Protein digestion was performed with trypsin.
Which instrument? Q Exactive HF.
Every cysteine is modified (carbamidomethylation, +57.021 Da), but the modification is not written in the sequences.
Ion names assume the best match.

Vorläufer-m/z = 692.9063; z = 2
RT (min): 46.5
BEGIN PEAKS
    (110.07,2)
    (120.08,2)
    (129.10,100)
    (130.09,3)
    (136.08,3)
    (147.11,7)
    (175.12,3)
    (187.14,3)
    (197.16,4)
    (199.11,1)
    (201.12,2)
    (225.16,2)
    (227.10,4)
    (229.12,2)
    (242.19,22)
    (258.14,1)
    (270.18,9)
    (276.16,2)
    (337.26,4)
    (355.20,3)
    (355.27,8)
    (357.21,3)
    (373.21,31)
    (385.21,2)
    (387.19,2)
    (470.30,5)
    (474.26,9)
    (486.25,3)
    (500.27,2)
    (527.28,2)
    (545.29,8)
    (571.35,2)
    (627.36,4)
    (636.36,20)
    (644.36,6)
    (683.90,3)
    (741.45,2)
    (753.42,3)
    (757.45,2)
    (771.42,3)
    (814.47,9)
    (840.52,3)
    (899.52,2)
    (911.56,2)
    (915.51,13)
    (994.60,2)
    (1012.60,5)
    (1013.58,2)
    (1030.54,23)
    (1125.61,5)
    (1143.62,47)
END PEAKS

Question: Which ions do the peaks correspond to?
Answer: {"147.11": "y1", "276.16": "y2", "373.21": "y3", "474.26": "y4", "545.29": "y5", "644.36": "y6", "757.45": "y7", "814.47": "y8", "915.51": "y9", "1030.54": "y10", "1143.62": "y11", "636.36": "y12++", "242.19": "b2", "355.27": "b3", "470.30": "b4", "571.35": "b5", "741.45": "b7", "840.52": "b8", "911.56": "b9", "1012.60": "b10", "129.10": "y1-H2O", "130.09": "y1-NH3", "258.14": "y2-H2O", "355.20": "y3-H2O", "527.28": "y5-H2O", "1125.61": "y11-H2O", "627.36": "y12-H2O++", "225.16": "b2-NH3", "337.26": "b3-H2O", "994.60": "b10-H2O", "683.90": "prec-H2O++", "199.11": "int. TP", "201.12": "int. LD-CO", "227.10": "int. PE", "229.12": "int. LD", "270.18": "int. GLV", "357.21": "int. KLD", "387.19": "int. LDTG"}

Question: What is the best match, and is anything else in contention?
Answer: IKLDTGLVATPEK
Est. probability: 0.99

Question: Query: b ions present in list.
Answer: b2, b3, b4, b5, b7, b8, b9 and b10.

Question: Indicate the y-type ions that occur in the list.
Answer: y1, y2, y3, y4, y5, y6, y7, y8, y9, y10, y11 and y12.

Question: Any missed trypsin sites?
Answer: Yes, 1: after K2.